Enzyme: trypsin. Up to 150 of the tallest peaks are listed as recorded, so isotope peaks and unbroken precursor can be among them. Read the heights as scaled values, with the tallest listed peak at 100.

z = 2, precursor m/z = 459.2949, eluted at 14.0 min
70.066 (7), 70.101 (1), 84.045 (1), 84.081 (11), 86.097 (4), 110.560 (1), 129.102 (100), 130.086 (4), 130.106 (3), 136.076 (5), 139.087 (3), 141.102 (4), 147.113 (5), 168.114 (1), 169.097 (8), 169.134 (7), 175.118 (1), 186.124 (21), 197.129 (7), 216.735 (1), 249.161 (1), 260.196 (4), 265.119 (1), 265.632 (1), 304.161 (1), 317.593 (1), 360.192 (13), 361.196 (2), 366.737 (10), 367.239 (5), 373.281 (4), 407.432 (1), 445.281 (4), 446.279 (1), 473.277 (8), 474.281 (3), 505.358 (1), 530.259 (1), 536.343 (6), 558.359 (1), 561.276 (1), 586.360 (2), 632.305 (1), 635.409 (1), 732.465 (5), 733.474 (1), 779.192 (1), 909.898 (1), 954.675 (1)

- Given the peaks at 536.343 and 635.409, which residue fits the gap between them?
  A difference of 99.066 is observed; it matches valine (V), residue mass 99.068.

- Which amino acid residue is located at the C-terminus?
  K (lysine).

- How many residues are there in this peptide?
  8 residues.

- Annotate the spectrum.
  imm P	70.066
imm K-NH3	84.081
imm L/I	86.097
y1-H2O	129.102
y1-NH3	130.086
y1-H2O M+1	130.106
imm Y	136.076
y1	147.113
b2-H2O	168.114
b2-NH3	169.097
b2	186.124
y2	260.196
internal PVY	360.192
internal PVY M+1	361.196
y6^2+	366.737
y6^2+ M+1	367.239
y3	373.281
internal PVYI	473.277
internal PVYI M+1	474.281
y4	536.343
internal PVYIL	586.360
y5	635.409
y6	732.465
y6 M+1	733.474

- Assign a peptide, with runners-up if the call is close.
  GKPVYILK
Estimated probability: 99%

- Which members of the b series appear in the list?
  b2.